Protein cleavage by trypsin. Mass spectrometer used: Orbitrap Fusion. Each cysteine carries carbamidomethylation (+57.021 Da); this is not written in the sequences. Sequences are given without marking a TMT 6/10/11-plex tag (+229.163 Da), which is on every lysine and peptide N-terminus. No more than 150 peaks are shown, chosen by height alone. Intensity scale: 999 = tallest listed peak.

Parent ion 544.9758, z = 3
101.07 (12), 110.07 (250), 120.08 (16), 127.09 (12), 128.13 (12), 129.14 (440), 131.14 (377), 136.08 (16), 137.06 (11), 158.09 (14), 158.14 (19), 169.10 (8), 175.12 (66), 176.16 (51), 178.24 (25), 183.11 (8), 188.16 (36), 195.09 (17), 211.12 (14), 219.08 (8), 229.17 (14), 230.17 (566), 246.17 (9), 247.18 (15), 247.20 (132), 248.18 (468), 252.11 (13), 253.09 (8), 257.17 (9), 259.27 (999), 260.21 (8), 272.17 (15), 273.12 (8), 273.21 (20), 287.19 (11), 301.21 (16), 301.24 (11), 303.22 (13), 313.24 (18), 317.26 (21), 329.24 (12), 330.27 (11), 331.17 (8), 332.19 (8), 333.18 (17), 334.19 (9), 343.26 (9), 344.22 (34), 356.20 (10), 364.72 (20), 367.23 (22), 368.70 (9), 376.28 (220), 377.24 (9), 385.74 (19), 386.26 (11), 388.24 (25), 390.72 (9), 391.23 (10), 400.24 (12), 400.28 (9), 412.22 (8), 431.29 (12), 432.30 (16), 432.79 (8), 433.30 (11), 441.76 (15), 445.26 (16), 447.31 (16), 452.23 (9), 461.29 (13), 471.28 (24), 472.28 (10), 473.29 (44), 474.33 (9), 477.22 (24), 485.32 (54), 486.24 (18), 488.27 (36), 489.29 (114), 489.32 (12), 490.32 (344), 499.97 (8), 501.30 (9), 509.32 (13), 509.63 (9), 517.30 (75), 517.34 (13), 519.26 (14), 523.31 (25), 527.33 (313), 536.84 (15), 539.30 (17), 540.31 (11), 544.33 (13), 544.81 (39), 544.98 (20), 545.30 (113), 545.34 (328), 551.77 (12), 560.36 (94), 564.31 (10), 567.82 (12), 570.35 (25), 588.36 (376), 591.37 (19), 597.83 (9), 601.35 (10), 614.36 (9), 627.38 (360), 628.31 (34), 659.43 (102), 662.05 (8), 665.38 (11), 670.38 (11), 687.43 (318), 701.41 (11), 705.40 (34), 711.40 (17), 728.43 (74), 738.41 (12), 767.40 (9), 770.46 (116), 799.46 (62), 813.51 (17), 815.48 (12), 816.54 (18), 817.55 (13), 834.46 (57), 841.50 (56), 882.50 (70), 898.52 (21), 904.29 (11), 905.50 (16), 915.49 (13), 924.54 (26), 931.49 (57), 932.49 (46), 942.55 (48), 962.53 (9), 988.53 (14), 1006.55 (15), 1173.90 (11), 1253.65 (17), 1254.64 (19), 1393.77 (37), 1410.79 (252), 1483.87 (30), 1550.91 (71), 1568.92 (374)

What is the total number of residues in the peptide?
A total of 11 residues.

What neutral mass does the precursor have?
From (m/z − 1.00728) × 3 we get 1631.906 Da.

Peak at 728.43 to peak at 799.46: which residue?
The observed gap, 71.03, agrees with the residue mass of alanine (A), 71.04.

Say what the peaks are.
110.07 imm(H); 128.13 reporter; 129.14 reporter; 131.14 reporter; 230.17 tag ion; 287.19 b1; 356.20 y4-17^2; 364.72 y4^2; 376.28 y1; 388.24 b2; 391.23 y5-18^2; 400.24 y5^2; 461.29 a3; 471.28 b3-18; 472.28 b3-18 isotope; 473.29 y2-17; 489.29 b3; 490.32 y2; 539.30 p-17^3; 544.98 p^3; 560.36 a4; 564.31 y8-17^2; 570.35 b4-18; 588.36 b4; 627.38 y3; 659.43 a5; 687.43 b5; 711.40 y4-17; 728.43 y4; 770.46 b6-64; 799.46 y5; 834.46 b6; 841.50 b7-64; 882.50 y6-64; 905.50 b7; 942.55 b8-64; 1006.55 b8

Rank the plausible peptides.
GTTVVM[Oxidation]ATHNK
Est. probability: 99%
Not ruled out: none found

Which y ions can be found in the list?
y1, y2, y3, y4 and y5.

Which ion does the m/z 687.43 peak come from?
m/z 687.43 is due to b5, that is, the first 5 residues (GTTVV), charge 1+.

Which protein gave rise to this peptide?
Cell division ATP-binding protein FtsE (ftsE, O34814), residues 187 to 197.